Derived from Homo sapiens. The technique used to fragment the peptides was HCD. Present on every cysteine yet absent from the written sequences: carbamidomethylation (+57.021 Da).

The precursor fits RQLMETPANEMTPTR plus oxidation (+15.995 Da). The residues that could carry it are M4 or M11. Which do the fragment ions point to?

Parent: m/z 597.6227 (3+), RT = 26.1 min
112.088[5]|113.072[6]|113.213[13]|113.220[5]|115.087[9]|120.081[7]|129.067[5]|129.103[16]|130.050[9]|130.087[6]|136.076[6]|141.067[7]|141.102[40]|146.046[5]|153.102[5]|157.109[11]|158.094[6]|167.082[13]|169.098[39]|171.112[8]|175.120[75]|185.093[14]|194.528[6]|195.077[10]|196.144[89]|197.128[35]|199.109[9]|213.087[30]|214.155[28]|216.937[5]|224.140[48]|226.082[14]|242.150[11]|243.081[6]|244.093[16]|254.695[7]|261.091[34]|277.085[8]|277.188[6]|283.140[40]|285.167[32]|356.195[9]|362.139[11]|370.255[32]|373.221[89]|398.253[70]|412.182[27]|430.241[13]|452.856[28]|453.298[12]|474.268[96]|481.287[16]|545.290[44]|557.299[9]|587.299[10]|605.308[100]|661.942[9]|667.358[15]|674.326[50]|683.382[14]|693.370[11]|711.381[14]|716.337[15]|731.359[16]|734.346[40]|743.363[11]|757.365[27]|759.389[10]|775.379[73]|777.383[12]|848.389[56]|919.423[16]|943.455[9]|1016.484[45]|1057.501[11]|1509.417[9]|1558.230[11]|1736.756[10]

site: M4 | peptide: RQLM[Oxidation]ETPANEMTPTR. Evidence: y5 at 605.308, b6 at 775.379 and y7 at 848.389. Fits M4. Does not fit M11.

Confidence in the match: secure
Fragment assignments: 175.120 -> y1, 373.221 -> y3, 474.268 -> y4, 605.308 -> y5, 734.346 -> y6, 848.389 -> y7, 919.423 -> y8, 1016.484 -> y9, 285.167 -> b2, 398.253 -> b3, 545.290 -> b4, 674.326 -> b5, 775.379 -> b6, 943.455 -> b8, 1057.501 -> b9, 157.109 -> y1-H2O, 158.094 -> y1-NH3, 356.195 -> y3-NH3, 587.299 -> y5-H2O, 716.337 -> y6-H2O, 481.287 -> b4-CH4SO, 711.381 -> b6-CH4SO, 757.365 -> b6-H2O, 370.255 -> a3, 141.102 -> PA-CO internal, 169.098 -> PA internal, 171.112 -> TP-CO internal, 199.109 -> TP internal, 214.155 -> QL-CO internal, 226.082 -> NE-H2O internal, 242.150 -> QL internal, 243.081 -> EM-H2O internal, 244.093 -> NE internal, 261.091 -> EM internal, 277.085 -> M[Oxidation]E internal, 283.140 -> PAN internal, 362.139 -> EMT internal, 412.182 -> PANE internal, 112.088 -> immonium R-NH3